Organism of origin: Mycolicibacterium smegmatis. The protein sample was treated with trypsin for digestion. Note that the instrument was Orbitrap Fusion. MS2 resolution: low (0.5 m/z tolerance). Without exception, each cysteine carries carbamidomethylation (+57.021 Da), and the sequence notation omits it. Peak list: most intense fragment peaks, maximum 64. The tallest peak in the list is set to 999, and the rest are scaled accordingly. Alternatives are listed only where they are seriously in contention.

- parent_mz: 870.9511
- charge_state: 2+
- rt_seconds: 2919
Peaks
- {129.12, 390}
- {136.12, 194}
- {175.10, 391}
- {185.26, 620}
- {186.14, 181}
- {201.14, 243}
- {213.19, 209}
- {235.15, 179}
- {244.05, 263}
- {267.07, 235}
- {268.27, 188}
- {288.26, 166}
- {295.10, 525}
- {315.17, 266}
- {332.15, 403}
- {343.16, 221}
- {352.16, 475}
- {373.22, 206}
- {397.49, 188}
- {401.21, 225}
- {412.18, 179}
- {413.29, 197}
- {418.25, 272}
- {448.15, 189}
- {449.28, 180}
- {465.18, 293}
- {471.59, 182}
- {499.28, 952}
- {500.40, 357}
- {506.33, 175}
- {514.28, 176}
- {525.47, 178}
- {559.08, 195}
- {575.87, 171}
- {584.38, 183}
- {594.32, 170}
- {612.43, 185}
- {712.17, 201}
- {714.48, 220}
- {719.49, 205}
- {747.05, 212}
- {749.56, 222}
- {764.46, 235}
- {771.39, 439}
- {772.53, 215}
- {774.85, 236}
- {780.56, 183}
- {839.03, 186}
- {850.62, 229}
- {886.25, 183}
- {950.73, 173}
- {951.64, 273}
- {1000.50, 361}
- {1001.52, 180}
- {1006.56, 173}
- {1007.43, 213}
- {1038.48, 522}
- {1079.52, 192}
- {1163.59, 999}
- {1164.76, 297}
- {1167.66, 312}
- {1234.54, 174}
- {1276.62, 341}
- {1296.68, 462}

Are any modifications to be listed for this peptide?
Yep: oxidation on M3.

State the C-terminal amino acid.
Arginine (R)

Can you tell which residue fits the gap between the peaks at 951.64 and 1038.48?
The distance between the peaks is 86.84, which fits the residue mass of serine (S), 87.03.

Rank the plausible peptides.
IAM(+15.99)IEESTTHLPNLR (99%)

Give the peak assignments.
175.10: y(1)
288.26: y(2)
499.28: y(4)
612.43: y(5)
749.56: y(6)
850.62: y(7)
951.64: y(8)
1038.48: y(9)
1167.66: y(10)
584.38: y(10)++
1296.68: y(11)
185.26: b(2)
332.15: b(3)
594.32: y(5)-H2O
500.40: y(4) isotope

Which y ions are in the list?
y1, y2, y4, y5, y6, y7, y8, y9, y10 and y11.

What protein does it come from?
Phosphopantetheine adenylyltransferase (coaD, A0QV16), residues 51 to 65.

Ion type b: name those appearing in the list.
b2 and b3.